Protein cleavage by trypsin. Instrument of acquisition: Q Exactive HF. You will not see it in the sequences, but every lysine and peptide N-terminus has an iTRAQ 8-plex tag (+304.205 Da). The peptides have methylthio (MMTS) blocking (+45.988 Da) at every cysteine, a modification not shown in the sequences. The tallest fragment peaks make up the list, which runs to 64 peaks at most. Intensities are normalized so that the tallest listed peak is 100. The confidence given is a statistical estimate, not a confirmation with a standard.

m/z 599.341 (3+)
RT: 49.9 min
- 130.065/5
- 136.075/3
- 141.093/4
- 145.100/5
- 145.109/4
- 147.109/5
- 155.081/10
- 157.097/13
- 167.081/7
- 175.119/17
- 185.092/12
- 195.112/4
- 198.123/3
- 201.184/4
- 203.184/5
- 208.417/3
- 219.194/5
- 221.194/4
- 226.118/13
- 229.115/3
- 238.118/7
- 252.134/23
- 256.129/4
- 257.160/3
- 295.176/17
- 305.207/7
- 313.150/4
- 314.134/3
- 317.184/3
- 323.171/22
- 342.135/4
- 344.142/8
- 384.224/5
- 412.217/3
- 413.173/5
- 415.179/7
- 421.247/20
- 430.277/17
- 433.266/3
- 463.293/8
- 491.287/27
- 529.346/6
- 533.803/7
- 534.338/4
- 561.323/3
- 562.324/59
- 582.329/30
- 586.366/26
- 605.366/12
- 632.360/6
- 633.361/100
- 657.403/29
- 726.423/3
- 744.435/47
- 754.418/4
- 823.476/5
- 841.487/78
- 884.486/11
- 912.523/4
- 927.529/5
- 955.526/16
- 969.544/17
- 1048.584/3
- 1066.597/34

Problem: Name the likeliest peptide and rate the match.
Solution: WAAPPGAPSAGVGVVR
Confidence in the match: 0.99

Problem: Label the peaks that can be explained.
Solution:
155.081 → PG internal
157.097 → GV internal
167.081 → PS-H2O internal
175.119 → y1
185.092 → PS internal
195.112 → PP internal
226.118 → PGA internal
238.118 → APS-H2O internal
252.134 → PPG internal
256.129 → APS internal
257.160 → y2-NH3
313.150 → GAPS internal
323.171 → APPG internal
412.217 → PSAGV internal
421.247 → y9^2+
430.277 → y4
463.293 → a1
491.287 → b1
529.346 → y5
533.803 → y12^2+
534.338 → a2
562.324 → b2
582.329 → y13^2+
586.366 → y6
605.366 → a3
633.361 → b3
657.403 → y7
726.423 → y8-H2O
744.435 → y8
823.476 → y9-H2O
841.487 → y9
884.486 → b6
912.523 → y10
927.529 → a7
955.526 → b7
969.544 → y11
1048.584 → y12-H2O
1066.597 → y12